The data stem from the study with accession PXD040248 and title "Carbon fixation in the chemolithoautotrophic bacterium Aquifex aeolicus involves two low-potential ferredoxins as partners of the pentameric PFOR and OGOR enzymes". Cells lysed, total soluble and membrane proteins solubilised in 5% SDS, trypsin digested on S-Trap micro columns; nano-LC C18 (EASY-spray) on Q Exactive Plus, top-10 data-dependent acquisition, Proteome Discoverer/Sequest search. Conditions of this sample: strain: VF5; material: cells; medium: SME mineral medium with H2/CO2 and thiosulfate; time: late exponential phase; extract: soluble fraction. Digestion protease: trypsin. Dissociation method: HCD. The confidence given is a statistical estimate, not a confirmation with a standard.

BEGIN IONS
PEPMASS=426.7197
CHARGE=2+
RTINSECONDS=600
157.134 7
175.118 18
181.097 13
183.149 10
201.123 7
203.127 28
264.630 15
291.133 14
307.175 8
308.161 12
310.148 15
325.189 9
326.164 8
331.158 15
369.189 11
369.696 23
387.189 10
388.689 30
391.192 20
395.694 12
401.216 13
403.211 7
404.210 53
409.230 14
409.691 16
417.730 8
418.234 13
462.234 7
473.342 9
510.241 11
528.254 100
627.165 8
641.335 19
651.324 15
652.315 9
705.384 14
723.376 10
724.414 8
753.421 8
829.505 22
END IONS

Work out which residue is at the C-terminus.
That is arginine (R).

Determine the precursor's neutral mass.
851.425 Da. Working: subtract the proton mass 1.00728 from the m/z, then multiply by 2.

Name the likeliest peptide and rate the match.
NPIHSER, probability 99%

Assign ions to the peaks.
175.118 [y1], 391.192 [y3], 528.254 [y4], 264.630 [y4++], 641.335 [y5], 369.696 [y6++], 325.189 [b3], 510.241 [y4-H2O], 307.175 [b3-H2O], 308.161 [b3-NH3]

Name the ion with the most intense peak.
m/z 528.254 is assigned as y4, that is, the last 4 residues (HSER), charge 1+.

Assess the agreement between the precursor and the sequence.
-0.1 ppm, based on a calculated m/z of 426.7198.

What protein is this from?
Adenylosuccinate lyase (purB, O66856), residues 273 to 279.